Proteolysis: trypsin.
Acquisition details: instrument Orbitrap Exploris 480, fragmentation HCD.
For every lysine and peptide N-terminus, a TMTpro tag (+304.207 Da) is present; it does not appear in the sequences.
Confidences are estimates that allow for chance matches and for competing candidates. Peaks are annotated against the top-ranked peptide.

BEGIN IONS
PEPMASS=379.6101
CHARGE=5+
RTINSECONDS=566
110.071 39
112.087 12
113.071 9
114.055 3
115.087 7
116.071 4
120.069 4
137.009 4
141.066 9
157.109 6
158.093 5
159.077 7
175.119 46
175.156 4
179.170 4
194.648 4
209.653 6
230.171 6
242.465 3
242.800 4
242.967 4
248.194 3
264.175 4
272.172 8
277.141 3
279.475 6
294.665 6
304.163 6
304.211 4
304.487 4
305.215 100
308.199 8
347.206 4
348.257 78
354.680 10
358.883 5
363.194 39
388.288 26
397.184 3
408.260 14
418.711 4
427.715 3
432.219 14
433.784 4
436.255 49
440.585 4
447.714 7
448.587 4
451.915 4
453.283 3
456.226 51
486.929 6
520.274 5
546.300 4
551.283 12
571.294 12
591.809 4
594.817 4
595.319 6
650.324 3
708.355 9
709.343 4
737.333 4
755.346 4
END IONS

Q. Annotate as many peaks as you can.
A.
  175.119 y(1) +R
  304.163 y(2) +E
  432.219 y(3) +Q
  294.665 y(4) 2+ +R
  363.194 y(5) 2+ +H
  242.465 y(5) 3+
  427.715 y(6) 2+ +E
  456.226 y(7) 2+ +G
  304.487 y(7) 3+
  448.587 y(8) 3+ +K
  486.929 y(9) 3+ +D
  436.255 b(1) +M
  551.283 b(2) +D
  157.109 y(1)-H2O
  158.093 y(1)-NH3
  571.294 y(4)-NH3
  708.355 y(5)-NH3
  354.680 y(5)-NH3 2+
  418.711 y(6)-H2O 2+
  447.714 y(7)-NH3 2+
  408.260 a(1)
  110.071 imm(H)
  112.087 imm(R-NH3)
  305.215 intact tag

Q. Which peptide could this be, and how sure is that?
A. MDKGEHRQER [0.99]

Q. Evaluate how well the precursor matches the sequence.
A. The error is +0.3 ppm, given a calculated m/z of 379.6100.

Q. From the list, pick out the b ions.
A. b1 and b2.

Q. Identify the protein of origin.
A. RNA-binding protein EWS (EWSR1, Q01844), residues 642 to 651.